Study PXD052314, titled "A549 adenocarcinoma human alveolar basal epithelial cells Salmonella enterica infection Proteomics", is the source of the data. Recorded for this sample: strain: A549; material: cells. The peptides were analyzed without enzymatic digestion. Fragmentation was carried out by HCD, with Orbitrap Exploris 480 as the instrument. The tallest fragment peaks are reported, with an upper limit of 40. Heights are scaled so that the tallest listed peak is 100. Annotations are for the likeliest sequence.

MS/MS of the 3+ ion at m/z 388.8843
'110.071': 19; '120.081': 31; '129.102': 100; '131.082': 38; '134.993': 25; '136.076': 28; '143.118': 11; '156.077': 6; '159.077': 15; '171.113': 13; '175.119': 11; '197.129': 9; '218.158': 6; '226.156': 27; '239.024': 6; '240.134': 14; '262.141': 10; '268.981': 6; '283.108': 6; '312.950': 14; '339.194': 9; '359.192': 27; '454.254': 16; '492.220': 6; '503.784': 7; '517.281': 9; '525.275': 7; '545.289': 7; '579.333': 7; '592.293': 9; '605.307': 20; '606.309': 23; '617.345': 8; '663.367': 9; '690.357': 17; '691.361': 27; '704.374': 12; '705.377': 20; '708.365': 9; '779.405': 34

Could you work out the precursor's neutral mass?
Mass (neutral) 1163.631 Da, computed as (m/z − 1.00728) × 3.

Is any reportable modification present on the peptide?
No, none to report.

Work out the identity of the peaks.
| m/z | ion |
|---|---|
| 579.333 | y_4 |
| 708.365 | y_5 |
| 779.405 | y_6 |
| 454.254 | y_7(2+) |
| 503.784 | y_8(2+) |
| 159.077 | b_2 |
| 690.357 | y_5-18 |
| 240.134 | b_3-18 |
| 131.082 | a_2 |
| 136.076 | Y immonium |

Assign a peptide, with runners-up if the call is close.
{"SAVKAELRQY": "firm, 99%"}

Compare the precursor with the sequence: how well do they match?
Theory gives m/z 388.8839; the error is then +1.0 ppm.

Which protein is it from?
Serine/threonine-protein phosphatase 2A 65 kDa regulatory subunit A alpha isoform (PPP2R1A, P30153, Homo sapiens), residues 160 to 169.